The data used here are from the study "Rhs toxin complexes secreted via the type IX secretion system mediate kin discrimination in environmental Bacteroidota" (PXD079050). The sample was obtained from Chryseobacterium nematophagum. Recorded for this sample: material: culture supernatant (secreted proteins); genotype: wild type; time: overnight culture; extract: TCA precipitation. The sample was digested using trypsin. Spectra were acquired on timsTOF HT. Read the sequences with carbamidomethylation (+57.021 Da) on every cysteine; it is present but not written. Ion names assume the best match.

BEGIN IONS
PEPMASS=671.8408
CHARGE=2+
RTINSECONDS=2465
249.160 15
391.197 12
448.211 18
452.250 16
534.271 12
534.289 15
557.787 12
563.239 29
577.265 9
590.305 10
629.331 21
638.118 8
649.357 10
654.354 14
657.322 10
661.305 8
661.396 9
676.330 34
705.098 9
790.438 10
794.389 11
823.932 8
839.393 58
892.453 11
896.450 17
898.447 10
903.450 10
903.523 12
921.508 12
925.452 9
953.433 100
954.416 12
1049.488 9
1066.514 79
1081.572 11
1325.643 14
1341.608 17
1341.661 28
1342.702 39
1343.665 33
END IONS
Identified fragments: 448.211 is y4 | 563.239 is y5 +D | 676.330 is y6 +I | 839.393 is y7 +Y | 953.433 is y8 +N | 1066.514 is y9 +L | 590.305 is y10 2+ +I | 1049.488 is y9-NH3 | 249.160 is a2 | 391.197 is int(LNY)
Candidates:
  YILNYIDSDAR (99%)
Modifications: none
Elemental formula: C60H91N15O20
Error: +7.9 ppm
Intensity explained: 46%
Bonds covered: 7 of 10
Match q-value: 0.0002
Order not fixed by the main ion series: S8-R11